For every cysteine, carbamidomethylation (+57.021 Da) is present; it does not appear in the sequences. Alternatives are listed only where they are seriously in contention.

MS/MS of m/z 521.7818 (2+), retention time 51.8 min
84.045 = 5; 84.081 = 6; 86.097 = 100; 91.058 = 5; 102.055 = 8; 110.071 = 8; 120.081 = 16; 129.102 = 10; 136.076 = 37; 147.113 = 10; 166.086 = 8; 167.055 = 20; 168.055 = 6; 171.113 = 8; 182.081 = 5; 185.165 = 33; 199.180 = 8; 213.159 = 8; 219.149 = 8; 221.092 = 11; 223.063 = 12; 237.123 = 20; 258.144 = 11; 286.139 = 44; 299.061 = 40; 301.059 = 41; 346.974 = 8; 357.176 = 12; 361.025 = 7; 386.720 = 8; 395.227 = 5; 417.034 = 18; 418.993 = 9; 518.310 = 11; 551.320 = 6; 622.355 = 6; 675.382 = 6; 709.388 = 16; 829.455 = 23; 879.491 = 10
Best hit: YGLSAGVFTK, very likely
PTMs: none
Mass error: -0.4 ppm
Intensity explained: 39%
Bonds covered: 7 of 9
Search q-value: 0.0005
Protein's organism: Homo sapiens
Measured neutral mass: 1041.549 Da
Termini: one end was not made by the enzyme
Explained peaks:
| m/z | ion |
|---|---|
| 86.10 | L/I immonium |
| 136.08 | Y immonium |
| 709.39 | y7 |
| 120.08 | F immonium |
| 221.09 | b2 |
| 258.14 | internal GLS |
| 879.49 | y9 |
| 129.10 | y1-H2O |
| 147.11 | y1 |
| 622.36 | y6 |
| 84.08 | K-NH3 immonium |
| 551.32 | y5 |
| 395.23 | y3 |

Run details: The sample is from Homo sapiens. Protease for the digest: trypsin. Data were collected with HCD fragmentation on Q Exactive HF.